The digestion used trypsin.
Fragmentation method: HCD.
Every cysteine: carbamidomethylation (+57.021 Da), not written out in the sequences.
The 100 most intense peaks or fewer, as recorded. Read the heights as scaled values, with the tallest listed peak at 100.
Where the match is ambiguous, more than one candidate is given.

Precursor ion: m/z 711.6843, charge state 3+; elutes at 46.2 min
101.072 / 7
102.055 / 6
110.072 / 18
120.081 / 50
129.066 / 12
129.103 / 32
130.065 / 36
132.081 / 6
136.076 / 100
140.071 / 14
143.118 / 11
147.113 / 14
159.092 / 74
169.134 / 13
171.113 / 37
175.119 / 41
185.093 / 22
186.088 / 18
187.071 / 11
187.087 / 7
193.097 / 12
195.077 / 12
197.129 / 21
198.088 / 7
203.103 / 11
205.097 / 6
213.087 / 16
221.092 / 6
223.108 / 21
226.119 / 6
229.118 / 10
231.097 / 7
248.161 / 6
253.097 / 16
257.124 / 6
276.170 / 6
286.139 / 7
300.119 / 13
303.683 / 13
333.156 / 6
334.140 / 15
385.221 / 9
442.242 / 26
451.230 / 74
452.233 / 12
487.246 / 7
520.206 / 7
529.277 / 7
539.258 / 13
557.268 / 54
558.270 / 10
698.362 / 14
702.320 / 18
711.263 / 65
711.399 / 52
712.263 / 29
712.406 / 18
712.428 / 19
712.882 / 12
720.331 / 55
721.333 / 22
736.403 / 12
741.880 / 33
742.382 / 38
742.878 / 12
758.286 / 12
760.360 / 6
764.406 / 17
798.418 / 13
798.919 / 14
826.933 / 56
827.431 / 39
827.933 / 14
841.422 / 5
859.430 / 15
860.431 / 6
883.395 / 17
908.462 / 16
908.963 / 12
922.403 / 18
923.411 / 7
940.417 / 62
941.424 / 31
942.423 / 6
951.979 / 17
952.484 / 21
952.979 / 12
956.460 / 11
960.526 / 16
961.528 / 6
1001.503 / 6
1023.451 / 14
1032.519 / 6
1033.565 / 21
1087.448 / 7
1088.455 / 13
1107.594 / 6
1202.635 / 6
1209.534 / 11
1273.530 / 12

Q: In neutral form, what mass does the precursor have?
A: Neutral mass: 2132.031 Da; formula: (m/z − 1.00728) × 3.

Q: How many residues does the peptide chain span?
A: 18 amino acid residues.

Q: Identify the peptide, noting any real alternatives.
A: ETSYGLSFFKPRPGN[Deamidated]FER [almost certain, 98%]

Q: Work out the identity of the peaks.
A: 102.055 [a1], 120.081 [imm. F], 136.076 [imm. Y], 175.119 [y1], 203.103 [a2], 213.087 [b2-H2O], 226.119 [y3^2], 231.097 [b2], 300.119 [b3-H2O], 451.230 [y3], 452.233 [y3 iso1], 487.246 [y8^2], 520.206 [b5-H2O], 698.362 [y11^2], 702.320 [y6-H2O], 720.331 [y6], 721.333 [y6 iso1], 741.880 [y12^2], 742.382 [y12^2 iso1], 742.878 [y12^2 iso2], 798.418 [y13^2], 798.919 [y13^2 iso1], 826.933 [y14^2], 827.431 [y14^2 iso1], 827.933 [y14^2 iso2], 908.462 [y15^2], 908.963 [y15^2 iso1], 951.979 [y16^2], 952.484 [y16^2 iso1], 952.979 [y16^2 iso2], 956.460 [y8-NH3]

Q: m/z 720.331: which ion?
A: The annotation at m/z 720.331 is y6, which stands for the last 6 residues (PGNFER), charge 1+.